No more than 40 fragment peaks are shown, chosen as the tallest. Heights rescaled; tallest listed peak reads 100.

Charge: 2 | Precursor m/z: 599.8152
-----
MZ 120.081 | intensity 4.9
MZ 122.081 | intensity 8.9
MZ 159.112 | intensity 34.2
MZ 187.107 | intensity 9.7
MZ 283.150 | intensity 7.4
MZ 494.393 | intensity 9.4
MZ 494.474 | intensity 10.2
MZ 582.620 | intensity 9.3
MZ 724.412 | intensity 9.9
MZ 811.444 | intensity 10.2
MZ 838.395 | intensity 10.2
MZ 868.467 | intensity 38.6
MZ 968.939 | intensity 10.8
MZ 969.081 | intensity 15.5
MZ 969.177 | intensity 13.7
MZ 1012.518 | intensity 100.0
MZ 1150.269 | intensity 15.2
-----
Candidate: SVGSGSFGVVFR (prob. 0.90)
Modified residues: none
Calculated monoisotopic mass: 1197.6142 Da
Intensity explained: 65%
Bond coverage: 4 of 11
Source protein: Kinase, CMGC GSK (SS50377_17426, V6LF43)
Precursor neutral mass: 1197.616 Da
What each peak is:
- 1012.518: y10
- 868.467: y8
- 159.112: a2
- 811.444: y7
- 724.412: y6
- 187.107: b2
- 120.081: F immonium

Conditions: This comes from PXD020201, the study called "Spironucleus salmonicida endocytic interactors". The sample comes from Spironucleus salmonicida. Sample details: extract: native anti-HA co-immunoprecipitation eluate. The sample was digested using trypsin. The instrument was Orbitrap Fusion Lumos.